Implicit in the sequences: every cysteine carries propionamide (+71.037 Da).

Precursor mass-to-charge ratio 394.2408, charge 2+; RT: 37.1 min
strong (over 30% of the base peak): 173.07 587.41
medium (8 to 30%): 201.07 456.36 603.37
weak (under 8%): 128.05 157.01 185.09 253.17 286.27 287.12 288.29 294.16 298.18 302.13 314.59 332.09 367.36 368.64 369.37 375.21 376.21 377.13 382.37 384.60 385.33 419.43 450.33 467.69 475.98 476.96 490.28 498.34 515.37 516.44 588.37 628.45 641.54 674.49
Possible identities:
1. SIMPLVK [75%]
Neutral mass: 786.467 Da
Peaks accounted for: 456.36 y4; 587.41 y5; 201.07 b2; 332.09 b3; 173.07 a2; 385.33 p-H2O++; 588.37 y5 13C

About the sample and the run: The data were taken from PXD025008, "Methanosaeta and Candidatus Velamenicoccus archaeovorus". Conditions of this sample: run type: fraction series; organism: Methanosaeta and Candidatus Velamenicoccus archaeovorus (enrichment culture); material: cells; medium: methanogenic medium with limonene as carbon source; extract: 10 000 S pellet (10kS cells); fraction: gel slice 02. The enzyme used for digestion was trypsin. MS instrument: LTQ Orbitrap Velos | fragmentation: CID. MS2 resolution: low (0.5 m/z tolerance).